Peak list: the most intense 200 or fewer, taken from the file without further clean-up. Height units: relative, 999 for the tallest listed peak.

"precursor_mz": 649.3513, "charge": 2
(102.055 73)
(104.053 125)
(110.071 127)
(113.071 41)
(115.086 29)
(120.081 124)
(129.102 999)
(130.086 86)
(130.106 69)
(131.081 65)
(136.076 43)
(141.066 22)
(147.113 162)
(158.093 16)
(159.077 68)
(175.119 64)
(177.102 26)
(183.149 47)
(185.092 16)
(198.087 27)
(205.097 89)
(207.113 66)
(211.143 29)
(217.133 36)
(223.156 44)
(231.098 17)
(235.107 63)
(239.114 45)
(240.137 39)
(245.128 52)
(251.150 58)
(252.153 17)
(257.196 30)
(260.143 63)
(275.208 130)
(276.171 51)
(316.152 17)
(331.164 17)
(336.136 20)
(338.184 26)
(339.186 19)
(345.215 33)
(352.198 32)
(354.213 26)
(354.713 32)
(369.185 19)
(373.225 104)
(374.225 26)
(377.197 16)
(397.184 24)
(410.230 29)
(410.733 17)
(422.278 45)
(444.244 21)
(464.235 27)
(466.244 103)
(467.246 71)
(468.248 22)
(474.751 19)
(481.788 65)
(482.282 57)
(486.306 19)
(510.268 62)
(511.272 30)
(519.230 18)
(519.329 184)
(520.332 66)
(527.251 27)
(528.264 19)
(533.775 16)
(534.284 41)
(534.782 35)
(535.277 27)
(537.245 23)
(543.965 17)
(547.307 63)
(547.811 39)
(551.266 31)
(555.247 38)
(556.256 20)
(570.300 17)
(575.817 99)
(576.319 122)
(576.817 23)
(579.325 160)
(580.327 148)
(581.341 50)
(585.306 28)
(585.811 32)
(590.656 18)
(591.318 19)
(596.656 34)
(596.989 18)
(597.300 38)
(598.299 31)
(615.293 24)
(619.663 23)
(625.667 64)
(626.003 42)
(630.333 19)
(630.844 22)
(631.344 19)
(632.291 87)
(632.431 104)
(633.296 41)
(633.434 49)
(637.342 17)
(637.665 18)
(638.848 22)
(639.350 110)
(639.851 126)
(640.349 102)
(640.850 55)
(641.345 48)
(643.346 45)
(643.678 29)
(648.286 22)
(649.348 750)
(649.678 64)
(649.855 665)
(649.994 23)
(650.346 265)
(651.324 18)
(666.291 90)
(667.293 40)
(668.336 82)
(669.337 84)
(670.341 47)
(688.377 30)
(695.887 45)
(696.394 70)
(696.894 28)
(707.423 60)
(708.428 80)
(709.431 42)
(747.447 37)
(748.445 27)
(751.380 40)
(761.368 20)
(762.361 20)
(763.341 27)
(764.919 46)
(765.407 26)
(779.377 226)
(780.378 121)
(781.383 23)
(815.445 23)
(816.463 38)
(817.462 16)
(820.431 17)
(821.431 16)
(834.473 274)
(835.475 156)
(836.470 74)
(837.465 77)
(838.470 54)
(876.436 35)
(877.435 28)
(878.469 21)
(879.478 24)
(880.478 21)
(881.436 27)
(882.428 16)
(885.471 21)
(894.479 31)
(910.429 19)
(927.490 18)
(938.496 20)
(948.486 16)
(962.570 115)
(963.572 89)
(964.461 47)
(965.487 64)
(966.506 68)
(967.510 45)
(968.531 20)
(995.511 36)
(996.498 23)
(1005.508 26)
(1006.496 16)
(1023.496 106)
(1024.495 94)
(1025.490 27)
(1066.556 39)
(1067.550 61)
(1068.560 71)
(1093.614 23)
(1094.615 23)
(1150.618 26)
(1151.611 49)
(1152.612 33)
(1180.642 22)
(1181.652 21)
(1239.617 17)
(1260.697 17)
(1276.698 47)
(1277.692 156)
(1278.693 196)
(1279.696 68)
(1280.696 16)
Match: FGMKSDLPFKK (firm, 99%)
Modifications: none
Calculated monoisotopic mass: 1296.6900 Da
Precursor mass error: -1.5 ppm
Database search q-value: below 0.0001
Source protein: NADH-quinone oxidoreductase subunit H (nuoH, B2ULY6)
Neutral mass: 1296.688 Da
Marked peaks: 104.05 [immonium M], 120.08 [immonium F], 129.10 [y1-H2O], 130.09 [y1-NH3], 130.11 [y1-H2O isotope], 147.11 [y1], 177.10 [a2], 205.10 [b2], 257.20 [y2-H2O], 275.21 [y2], 316.15 [internal SDL], 331.16 [internal KSD], 336.14 [b3], 373.23 [internal PFK], 374.23 [internal PFK isotope], 422.28 [y3], 444.24 [internal KSDL], 464.24 [b4], 481.79 [y8²⁺], 486.31 [internal LPFK], 519.33 [y4], 520.33 [y4 isotope], 547.31 [y9²⁺], 547.81 [y9²⁺ isotope], 551.27 [b5], 575.82 [y10²⁺], 576.32 [y10²⁺ isotope], 576.82 [y10²⁺ 2nd isotope], 666.29 [b6], 667.29 [b6 isotope], 747.45 [y6], 748.45 [y6 isotope], 751.38 [a7], 761.37 [b7-H2O], 762.36 [b7-NH3], 779.38 [b7], 780.38 [b7 isotope], 781.38 [b7 2nd isotope], 816.46 [y7-H2O], 817.46 [y7-H2O isotope], 834.47 [y7], 835.48 [y7 isotope], 876.44 [b8], 877.44 [b8 isotope], 962.57 [y8], 963.57 [y8 isotope], 1023.50 [b9], 1024.50 [b9 isotope], 1025.49 [b9 2nd isotope], 1093.61 [y9], 1094.62 [y9 isotope], 1150.62 [y10]
Probably mixed in: ASGTTHLPLTEEKIQYR (3+), giving 159.08 [b2], 175.12 [y1], 338.18 [y2], 466.24 [y3], 579.33 [y4], 668.34 [b7], 707.42 [y5], 836.47 [y6], 878.47 [b9], 1066.56 [y8], 1276.70 [y10]

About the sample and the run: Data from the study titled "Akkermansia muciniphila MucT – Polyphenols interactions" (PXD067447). Sample species: Akkermansia muciniphila ATCC BAA-835. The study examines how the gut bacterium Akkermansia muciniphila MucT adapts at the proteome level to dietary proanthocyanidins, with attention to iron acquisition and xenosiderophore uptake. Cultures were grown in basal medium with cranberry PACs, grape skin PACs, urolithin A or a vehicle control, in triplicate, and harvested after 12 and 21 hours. The sample: strain: MucT (ATCC BAA-835); material: cells; medium: basal medium; treatment: vehicle control; time: 21 h. The digesting enzyme was trypsin. How were the spectra acquired? On Orbitrap Exploris 480, using HCD.